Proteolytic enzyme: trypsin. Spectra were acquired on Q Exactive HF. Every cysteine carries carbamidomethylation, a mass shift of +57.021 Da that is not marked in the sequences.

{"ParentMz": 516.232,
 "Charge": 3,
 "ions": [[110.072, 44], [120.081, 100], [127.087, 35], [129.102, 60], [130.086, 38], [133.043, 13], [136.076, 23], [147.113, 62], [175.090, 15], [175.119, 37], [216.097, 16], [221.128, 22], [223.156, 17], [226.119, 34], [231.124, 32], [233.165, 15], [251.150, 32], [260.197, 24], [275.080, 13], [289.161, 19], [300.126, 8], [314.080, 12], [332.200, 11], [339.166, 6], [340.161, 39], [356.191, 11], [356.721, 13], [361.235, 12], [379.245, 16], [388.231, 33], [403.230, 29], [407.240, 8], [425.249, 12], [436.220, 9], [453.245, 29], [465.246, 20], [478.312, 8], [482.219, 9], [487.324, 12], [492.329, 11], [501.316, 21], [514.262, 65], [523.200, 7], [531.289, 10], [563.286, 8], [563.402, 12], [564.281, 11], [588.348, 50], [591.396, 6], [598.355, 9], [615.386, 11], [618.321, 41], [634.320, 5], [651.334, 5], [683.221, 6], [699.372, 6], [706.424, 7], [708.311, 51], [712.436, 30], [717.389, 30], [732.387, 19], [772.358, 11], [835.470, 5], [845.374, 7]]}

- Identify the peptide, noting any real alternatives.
  TFCNCFVSQAGQK
Confidence in the match: secure, 99%

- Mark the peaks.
  m/z 120.081: immonium F
m/z 514.262: y5-NH3
m/z 147.113: y1
m/z 129.102: y1-H2O
m/z 618.321: y6
m/z 130.086: y1-NH3
m/z 717.389: y7
m/z 403.230: y4
m/z 221.128: a2
m/z 133.043: immonium C(cam)
m/z 531.289: y5
m/z 523.200: b4
m/z 699.372: y7-H2O

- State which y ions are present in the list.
  y1, y4, y5, y6 and y7.

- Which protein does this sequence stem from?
  Phospholipase A-2-activating protein (Plaa, P27612), residues 661 to 673.

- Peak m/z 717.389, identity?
  m/z 717.389 = y7; the last 7 residues (VSQAGQK), charge 1+.